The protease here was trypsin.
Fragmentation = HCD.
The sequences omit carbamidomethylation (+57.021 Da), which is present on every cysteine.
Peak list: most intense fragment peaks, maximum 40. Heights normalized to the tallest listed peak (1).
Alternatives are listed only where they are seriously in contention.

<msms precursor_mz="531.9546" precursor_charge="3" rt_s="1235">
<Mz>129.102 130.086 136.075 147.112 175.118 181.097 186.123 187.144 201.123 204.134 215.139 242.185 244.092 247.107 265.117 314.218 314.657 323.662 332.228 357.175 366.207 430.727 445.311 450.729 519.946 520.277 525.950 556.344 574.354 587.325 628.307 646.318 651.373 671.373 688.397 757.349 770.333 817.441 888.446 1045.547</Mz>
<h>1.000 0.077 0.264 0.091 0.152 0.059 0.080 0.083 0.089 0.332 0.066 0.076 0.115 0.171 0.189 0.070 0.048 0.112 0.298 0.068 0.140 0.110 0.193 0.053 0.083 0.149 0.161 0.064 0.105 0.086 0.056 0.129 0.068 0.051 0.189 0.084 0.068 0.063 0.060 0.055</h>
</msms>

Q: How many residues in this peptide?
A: Number of residues: 13.

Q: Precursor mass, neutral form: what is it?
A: Evaluating 3 × (m/z − 1.00728) gives 1592.842 Da.

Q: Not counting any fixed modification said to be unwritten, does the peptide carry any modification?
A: The answer is no.

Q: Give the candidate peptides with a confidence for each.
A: EYKKDLENEIKGK - 99%

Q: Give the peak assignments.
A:
147.11	y1
204.13	y2
332.23	y3
445.31	y4
574.35	y5
688.40	y6
817.44	y7
1045.55	y9
587.33	y10(2+)
651.37	y11(2+)
129.10	y1-18
130.09	y1-17
186.12	y2-18
314.22	y3-18
556.34	y5-18
671.37	y6-17
646.32	b5-18
323.66	b5-18(2+)
888.45	b7-18
265.12	a2
525.95	p-18(3+)
242.19	internal IK
244.09	internal EN
357.18	internal LEN
136.08	imm Y

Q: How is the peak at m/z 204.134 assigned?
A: You are looking at y2 at m/z 204.134, which corresponds to the last 2 residues (GK), charge 1+.